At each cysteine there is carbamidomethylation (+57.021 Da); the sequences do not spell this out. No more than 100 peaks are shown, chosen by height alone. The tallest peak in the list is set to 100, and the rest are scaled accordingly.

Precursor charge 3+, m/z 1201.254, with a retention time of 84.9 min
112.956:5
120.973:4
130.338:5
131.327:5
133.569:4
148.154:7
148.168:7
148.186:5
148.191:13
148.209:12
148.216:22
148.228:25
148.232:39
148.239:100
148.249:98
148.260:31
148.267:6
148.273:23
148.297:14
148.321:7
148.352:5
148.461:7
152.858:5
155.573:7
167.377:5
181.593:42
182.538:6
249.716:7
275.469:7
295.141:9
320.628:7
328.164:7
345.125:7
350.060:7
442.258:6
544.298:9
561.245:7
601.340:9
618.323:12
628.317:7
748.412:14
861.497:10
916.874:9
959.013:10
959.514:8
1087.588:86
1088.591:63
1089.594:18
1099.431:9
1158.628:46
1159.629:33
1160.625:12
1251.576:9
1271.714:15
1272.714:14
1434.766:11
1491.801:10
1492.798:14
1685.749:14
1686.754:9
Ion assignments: y5 (601.340), y6 (748.412), y7 (861.497), y9 (1087.588), y9++ (544.298), y10 (1158.628), y11 (1271.714), y12 (1434.766), y13 (1491.801), y18++ (959.013), b18 (1685.749), int. NVN (328.164), y18++ M+1 (959.514), y9 M+1 (1088.591), y9 M+2 (1089.594), y10 M+1 (1159.629), y10 M+2 (1160.625), y11 M+1 (1272.714), y13 M+1 (1492.798), b18 M+1 (1686.754)
Proposed peptide: FGLSTFQGGSQSGTGSGEPGGTLGYLAPELFVNVNR (0.90)
Modified residues: none
Formula: C159H241N43O53
Theoretical neutral mass: 3600.7485 Da
Matched intensity: 40%
From protein: Receptor-interacting serine/threonine-protein kinase 3 (RIPK3, Q9Y572)
Peptide ends: one end was not made by the enzyme

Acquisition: Origin (species): Homo sapiens. Conditions of this sample: material: recombinant CHK2 and calmodulin complex, gel band; extract: in-gel tryptic digest. The peptides result from digestion with trypsin. Acquired on Orbitrap Eclipse.